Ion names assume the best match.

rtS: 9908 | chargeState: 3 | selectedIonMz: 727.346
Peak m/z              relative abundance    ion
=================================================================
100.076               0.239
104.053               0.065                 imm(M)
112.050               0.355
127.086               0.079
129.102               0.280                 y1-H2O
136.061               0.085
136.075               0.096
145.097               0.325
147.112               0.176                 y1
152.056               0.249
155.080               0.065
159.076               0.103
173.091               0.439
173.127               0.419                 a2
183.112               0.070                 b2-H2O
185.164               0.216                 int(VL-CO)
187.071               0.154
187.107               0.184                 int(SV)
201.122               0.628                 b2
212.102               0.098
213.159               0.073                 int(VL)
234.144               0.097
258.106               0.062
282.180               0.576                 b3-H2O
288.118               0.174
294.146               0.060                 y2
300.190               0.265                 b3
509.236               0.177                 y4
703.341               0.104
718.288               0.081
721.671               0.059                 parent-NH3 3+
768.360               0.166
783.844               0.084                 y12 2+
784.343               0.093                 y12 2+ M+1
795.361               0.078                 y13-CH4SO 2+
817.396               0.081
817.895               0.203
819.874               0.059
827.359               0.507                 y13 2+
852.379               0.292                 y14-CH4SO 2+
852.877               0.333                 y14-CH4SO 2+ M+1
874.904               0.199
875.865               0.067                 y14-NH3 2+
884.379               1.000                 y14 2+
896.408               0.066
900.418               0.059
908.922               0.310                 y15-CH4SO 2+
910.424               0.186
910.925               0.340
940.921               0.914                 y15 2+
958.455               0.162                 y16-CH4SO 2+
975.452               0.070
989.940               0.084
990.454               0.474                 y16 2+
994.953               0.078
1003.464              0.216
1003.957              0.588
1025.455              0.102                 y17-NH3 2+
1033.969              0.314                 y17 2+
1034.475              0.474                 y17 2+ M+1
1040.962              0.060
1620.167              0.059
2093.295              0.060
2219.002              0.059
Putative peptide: LSVLNSEDELNRWDSQM[Oxidation]K, probability 0.99
Chemical formula: C91H146N26O34S | Calculated monoisotopic mass: 2179.0215 Da | Bond coverage: 9 of 17 | Protein: Msx2-interacting protein (SPEN, Q96T58) | Position in protein: 1328-1345 | Residues the ladder does not order: E7-D14, S15-Q16

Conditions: The biological source of the sample is Homo sapiens. The sample: strain: K562; material: nuclei; treatment: UV crosslinking; dose: 0.4 J/cm2 UVC; extract: serial poly(A) RNA interactome capture; method: nanoLC-MS/MS Q Exactive Plus, data-dependent; fraction: strong anion exchange pH 6. The enzyme used for digestion was trypsin. Fragmented using HCD.